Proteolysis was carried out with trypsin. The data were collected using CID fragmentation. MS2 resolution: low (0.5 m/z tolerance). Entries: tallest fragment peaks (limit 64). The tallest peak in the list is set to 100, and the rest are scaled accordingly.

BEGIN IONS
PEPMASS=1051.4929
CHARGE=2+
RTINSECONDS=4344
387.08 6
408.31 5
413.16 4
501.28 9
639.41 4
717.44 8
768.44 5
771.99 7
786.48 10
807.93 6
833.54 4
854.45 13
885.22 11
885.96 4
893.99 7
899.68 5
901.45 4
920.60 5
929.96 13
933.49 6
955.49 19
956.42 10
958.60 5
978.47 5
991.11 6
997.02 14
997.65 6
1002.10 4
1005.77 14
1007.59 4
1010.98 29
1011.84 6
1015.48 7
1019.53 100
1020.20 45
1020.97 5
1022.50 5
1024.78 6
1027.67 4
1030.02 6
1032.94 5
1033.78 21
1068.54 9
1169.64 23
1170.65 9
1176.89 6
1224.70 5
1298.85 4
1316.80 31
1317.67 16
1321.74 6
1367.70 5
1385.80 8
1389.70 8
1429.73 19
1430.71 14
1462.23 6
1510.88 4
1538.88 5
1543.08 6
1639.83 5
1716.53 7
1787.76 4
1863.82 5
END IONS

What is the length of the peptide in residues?
18 residues.

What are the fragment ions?
501.28,y4
717.44,y6
768.44,b7-H2O
771.99,y13++
786.48,b7
854.45,y7
885.22,y15-H2O++
893.99,y15++
933.49,b8
955.49,y8
956.42,y8 isotope
1068.54,y9
1169.64,y10
1170.65,y10 isotope
1316.80,y11
1317.67,y11 isotope
1367.70,b12-H2O
1385.80,b12
1429.73,y12
1430.71,y12 isotope
1639.83,y14-H2O

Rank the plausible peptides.
#1 M(+15.99)PAEDIIFTLTHTDNPDR (confidence 0.99)